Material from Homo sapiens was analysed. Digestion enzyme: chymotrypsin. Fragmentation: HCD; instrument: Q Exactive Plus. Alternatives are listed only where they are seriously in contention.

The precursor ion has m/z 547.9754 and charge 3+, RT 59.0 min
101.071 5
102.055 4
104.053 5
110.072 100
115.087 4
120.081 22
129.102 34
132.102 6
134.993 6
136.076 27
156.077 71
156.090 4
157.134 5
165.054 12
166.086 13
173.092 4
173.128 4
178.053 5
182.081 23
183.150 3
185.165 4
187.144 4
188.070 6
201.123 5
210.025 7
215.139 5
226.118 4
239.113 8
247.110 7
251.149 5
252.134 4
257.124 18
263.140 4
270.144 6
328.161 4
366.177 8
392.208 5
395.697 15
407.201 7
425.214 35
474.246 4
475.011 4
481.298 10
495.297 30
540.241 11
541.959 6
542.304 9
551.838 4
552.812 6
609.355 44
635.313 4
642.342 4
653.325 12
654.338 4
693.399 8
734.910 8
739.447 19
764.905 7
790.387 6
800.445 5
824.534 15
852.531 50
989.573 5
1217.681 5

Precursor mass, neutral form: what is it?
The calculation (m/z − 1.00728) × 3 returns 1640.904 Da.

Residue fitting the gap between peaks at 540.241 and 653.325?
The spacing comes out at 113.084. That corresponds to leucine or isoleucine (L/I), residue mass 113.084.

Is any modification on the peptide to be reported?
No modification to report.

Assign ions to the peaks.
| m/z | ion |
|---|---|
| 110.072 | H immonium |
| 156.077 | y1 |
| 173.092 | TA internal |
| 173.128 | VT-CO internal |
| 183.150 | a2 |
| 201.123 | VT internal |
| 239.113 | y2-H2O |
| 251.149 | IH internal |
| 252.134 | PAT-H2O internal |
| 257.124 | y2 |
| 270.144 | PAT internal |
| 328.161 | y3 |
| 366.177 | HID internal |
| 395.697 | y7(2+) |
| 407.201 | y4-H2O |
| 425.214 | y4 |
| 495.297 | b9(2+) |
| 540.241 | y5 |
| 542.304 | prec-NH3(3+) |
| 551.838 | b10(2+) |
| 609.355 | b11(2+) |
| 635.313 | y6-H2O |
| 653.325 | y6 |
| 693.399 | b13(2+) |
| 734.910 | b14-H2O(2+) |
| 739.447 | b7 |
| 790.387 | y7 |
| 824.534 | a8 |
| 852.531 | b8 |

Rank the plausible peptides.
LPTRVTAIHIDPATH, 99%

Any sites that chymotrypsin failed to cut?
No missed sites.